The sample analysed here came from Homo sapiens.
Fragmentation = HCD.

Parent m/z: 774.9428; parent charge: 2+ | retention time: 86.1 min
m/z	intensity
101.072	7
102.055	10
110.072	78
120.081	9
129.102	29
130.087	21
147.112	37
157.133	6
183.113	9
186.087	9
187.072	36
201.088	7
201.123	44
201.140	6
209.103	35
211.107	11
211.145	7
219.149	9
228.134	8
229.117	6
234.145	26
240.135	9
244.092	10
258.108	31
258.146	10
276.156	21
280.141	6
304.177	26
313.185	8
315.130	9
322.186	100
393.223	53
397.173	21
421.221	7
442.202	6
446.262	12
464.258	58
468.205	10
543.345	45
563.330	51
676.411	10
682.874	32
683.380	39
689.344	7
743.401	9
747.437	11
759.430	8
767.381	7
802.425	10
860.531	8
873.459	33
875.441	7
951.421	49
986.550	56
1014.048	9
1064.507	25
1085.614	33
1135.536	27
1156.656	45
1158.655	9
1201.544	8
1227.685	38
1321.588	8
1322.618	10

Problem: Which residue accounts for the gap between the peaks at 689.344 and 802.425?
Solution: They sit 113.081 apart, and that matches leucine or isoleucine (L/I) (residue mass 113.084).

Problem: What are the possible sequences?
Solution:
1. ALHAAVIAINEAVEK (confidence 0.99)

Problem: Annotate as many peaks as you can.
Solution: 147.112 is y1 +K; 276.156 is y2 +E; 446.262 is y4 +AV; 689.344 is y6 +NE; 802.425 is y7 +I; 873.459 is y8 +A; 986.550 is y9 +I; 1085.614 is y10 +V; 1156.656 is y11 +A; 1227.685 is y12 +A; 682.874 is y13^2 +H; 322.186 is b3 +ALH; 393.223 is b4 +A; 464.258 is b5 +A; 563.330 is b6 +V; 676.411 is b7 +I; 747.437 is b8 +A; 860.531 is b9 +I; 129.102 is y1-18; 130.087 is y1-17; 258.146 is y2-18; 304.177 is b3-18; 157.133 is a2; 201.088 is int EA; 201.123 is int VE-28; 209.103 is int HA; 211.107 is int VE-18; 228.134 is int IN; 229.117 is int VE; 244.092 is int NE; 280.141 is int HAA; 315.130 is int NEA; 102.055 is immonium E; 110.072 is immonium H; 683.380 is y13^2 13C

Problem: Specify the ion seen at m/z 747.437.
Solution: m/z 747.437 is b8: the first 8 residues (ALHAAVIA), charge 1+.

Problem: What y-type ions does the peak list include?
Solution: y1, y2, y4, y6, y7, y8, y9, y10, y11, y12 and y13.